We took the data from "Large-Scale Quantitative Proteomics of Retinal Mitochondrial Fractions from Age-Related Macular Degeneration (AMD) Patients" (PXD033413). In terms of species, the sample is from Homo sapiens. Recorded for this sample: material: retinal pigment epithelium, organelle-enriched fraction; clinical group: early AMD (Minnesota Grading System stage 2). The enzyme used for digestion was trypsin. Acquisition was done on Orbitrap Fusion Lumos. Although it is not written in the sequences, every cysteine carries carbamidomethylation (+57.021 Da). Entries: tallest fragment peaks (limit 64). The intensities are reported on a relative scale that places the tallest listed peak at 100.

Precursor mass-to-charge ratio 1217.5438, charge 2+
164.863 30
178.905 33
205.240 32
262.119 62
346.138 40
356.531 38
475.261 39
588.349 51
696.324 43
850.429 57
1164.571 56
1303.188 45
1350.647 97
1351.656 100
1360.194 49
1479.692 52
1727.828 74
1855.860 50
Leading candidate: NFTPSCTFEGENTVMMLQTAR [0.90]
Modified residues: only the fixed ones
Chemical formula: C102H160N28O35S3
Calculated monoisotopic mass: 2433.0763 Da
Precursor mass error: -1.3 ppm
Matched intensity: 66%
Backbone bonds with an ion: 8 of 20
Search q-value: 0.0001
From protein: Peroxisomal acyl-coenzyme A oxidase 1 (ACOX1, Q15067)
Position in protein: 413-433
Taxon: Homo sapiens
Precursor neutral mass: 2433.073 Da
Termini: one end was not made by the enzyme
Order not shown by the fragments: N1-F2, T3-C6, T7-F8, G10-E11, N12-V14, Q18-R21
Fragment ions: 1351.656 -> y12 isotope; 1350.647 -> y12; 1727.828 -> y15; 262.119 -> b2; 850.429 -> y7; 1164.571 -> y10; 1479.692 -> y13; 588.349 -> y5; 346.138 -> b3-17; 475.261 -> y4